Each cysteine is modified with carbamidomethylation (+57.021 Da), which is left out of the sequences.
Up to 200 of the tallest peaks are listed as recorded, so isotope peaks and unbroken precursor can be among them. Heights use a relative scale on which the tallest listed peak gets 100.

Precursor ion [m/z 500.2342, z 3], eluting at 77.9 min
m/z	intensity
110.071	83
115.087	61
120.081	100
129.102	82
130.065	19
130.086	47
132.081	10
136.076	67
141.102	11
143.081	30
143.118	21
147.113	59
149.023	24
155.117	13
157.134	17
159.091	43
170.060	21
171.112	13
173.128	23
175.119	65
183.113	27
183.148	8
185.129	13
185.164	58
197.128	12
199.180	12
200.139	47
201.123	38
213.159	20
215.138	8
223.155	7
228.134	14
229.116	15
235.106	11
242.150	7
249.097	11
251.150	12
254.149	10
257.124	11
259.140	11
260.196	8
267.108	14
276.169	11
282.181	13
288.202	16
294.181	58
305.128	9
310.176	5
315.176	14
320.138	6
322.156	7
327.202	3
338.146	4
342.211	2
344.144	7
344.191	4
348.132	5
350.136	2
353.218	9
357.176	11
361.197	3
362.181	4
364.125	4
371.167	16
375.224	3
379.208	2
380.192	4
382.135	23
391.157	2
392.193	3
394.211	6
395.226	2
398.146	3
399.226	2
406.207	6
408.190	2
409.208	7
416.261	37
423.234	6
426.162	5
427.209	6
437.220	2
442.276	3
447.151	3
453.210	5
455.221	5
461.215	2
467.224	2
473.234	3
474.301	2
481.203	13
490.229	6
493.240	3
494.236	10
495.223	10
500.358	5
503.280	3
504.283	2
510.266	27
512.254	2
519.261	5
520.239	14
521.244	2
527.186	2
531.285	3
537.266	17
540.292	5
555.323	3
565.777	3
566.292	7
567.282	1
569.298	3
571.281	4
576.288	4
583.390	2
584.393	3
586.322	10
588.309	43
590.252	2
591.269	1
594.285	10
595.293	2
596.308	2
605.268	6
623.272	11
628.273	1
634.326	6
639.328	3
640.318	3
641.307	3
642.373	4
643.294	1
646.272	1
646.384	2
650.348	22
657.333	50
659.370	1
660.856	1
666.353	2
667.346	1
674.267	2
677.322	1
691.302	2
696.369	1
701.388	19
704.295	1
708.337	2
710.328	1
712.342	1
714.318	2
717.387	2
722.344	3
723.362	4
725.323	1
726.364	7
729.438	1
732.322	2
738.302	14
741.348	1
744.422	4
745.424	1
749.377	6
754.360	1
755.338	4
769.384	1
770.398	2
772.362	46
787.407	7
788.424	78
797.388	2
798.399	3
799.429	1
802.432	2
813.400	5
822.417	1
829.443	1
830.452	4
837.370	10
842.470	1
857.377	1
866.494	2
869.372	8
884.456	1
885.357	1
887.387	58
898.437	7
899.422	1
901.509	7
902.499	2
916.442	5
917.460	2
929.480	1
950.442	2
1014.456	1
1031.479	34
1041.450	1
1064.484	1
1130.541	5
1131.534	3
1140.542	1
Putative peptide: MHEEFVWLHDR
ID confidence: probable, 90%
Modifications: none
Chemical formula: C68H95N19O18S
Calculated monoisotopic mass: 1497.6823 Da
Error: -1.0 ppm
Explained intensity: 15%
Bonds covered: 8 of 10
Explained peaks:
ion	m/z
y1	175.119
y3	427.209
y4	540.292
y5	726.364
b3	398.146
b4	527.186
b5	674.267
b9(2+)	605.268
prec-18(3+)	494.236
Imm-H	110.071
Imm-F	120.081
Imm-W	159.091

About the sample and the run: Taxonomy: Schistosoma mansoni. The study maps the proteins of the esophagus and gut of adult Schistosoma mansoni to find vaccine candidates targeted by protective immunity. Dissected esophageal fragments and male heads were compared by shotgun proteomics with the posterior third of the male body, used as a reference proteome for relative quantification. Recorded for this sample: material: male head; time: adult, 45 days after mouse infection; sex: male. Proteolysis: trypsin.